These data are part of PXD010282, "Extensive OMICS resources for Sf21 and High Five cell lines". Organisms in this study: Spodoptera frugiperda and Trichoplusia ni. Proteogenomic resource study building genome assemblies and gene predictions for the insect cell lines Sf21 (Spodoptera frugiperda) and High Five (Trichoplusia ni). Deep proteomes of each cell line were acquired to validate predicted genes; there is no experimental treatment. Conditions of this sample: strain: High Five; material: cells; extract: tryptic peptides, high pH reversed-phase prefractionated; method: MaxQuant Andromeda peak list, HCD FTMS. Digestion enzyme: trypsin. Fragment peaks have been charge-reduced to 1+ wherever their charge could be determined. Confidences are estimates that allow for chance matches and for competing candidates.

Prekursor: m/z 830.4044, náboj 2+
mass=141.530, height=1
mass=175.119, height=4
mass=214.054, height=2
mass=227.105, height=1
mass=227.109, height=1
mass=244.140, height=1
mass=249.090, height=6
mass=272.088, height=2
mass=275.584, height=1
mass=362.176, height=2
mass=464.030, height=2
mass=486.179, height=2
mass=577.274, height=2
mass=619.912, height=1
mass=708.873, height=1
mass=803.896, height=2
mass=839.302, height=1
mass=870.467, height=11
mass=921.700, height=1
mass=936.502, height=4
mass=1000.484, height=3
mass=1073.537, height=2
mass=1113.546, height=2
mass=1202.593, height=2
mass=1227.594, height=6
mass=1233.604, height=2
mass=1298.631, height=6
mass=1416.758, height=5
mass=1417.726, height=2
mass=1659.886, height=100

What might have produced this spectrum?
{"TM(+15.99)IANNEPLENLER": "99%"}

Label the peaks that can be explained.
| m/z | ion |
|---|---|
| 175.119 | y1 |
| 870.467 | y7 |
| 1113.546 | y9 |
| 1227.594 | y10 |
| 1298.631 | y11 |
| 249.090 | b2 |
| 362.176 | b3 |
| 1000.484 | b9 |

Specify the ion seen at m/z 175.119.
The peak at m/z 175.119 comes from y1, that is, the last residue (R), charge 1+.

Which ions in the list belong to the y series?
y1, y7, y9, y10 and y11.